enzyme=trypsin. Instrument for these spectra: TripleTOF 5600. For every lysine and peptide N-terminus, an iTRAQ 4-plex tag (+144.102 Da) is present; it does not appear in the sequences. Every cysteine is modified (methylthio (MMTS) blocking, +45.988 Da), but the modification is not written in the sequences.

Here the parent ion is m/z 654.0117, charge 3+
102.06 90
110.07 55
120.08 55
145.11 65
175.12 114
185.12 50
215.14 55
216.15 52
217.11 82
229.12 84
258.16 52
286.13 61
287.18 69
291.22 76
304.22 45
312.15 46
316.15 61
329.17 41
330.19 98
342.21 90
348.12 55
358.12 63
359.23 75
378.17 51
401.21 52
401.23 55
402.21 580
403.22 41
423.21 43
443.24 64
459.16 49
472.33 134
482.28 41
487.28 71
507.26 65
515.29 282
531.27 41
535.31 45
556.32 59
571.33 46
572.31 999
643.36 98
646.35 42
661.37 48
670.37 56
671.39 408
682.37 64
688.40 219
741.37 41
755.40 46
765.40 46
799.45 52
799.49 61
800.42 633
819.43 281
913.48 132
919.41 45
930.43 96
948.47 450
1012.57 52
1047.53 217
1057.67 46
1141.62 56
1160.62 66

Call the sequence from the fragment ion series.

At charge 3+, a precursor m/z of 654.0117 gives a neutral mass of 1959.013 Da.

y ions, from the C-terminus, starting at water plus a proton (19.018):
y1 175.12: +156.10 = R
y3 359.23: +184.11 = possibly A + L/I (order not shown)
y4 472.33: +113.10 = L/I
y6 688.40: +216.07 = possibly D + T, or E + S (order not shown)
y7 819.43: +131.03 = M
y8 948.47: +129.04 = E
y9 1047.53: +99.06 = V
y10 1160.62: +113.09 = L/I
The last y ion falls 799.40 short of MH+, which corresponds to an open gap

b series (read from the N-terminus; start 1.007, a proton):
b2 287.18: +286.17 = a mass that would fit A + A, after taking off the terminal +144.10
b3 402.21: +115.03 = D
b4 515.29: +113.08 = L/I
b5 572.31: +57.02 = G
b6 671.39: +99.08 = V
b7 800.42: +129.03 = E
b9 1012.57: +212.15 = possibly L/I + V (order not shown)
b10 1141.62: +129.05 = E

That gives <286.17>DLGVELVEM<216.07>L<184.11>R; these steps do not settle the rest. L is written for L/I.

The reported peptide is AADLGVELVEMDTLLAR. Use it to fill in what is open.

286.17: (itraq4)-AA, 286.176 by calculation
216.07: DT, 216.075 by calculation
184.11: LA, 184.121 by calculation
Calculated mass 1959.047 Da; observed 1959.013 Da.

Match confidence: 99%
Assigned peaks: 572.31 [b5]; 800.42 [b7]; 402.21 [b3]; 948.47 [y8]; 671.39 [b6]; 515.29 [b4]; 819.43 [y7]; 688.40 [y6]; 1047.53 [y9]; 472.33 [y4]; 175.12 [y1]; 342.21 [y3-NH3]; 102.06 [imm(E)]; 229.12 [y2-NH3]; 359.23 [y3]; 287.18 [b2]; 1160.62 [y10]; 1141.62 [b10]; 670.37 [y6-H2O]; 348.12 [int MDT]; 1012.57 [b9]; 185.12 [int LA]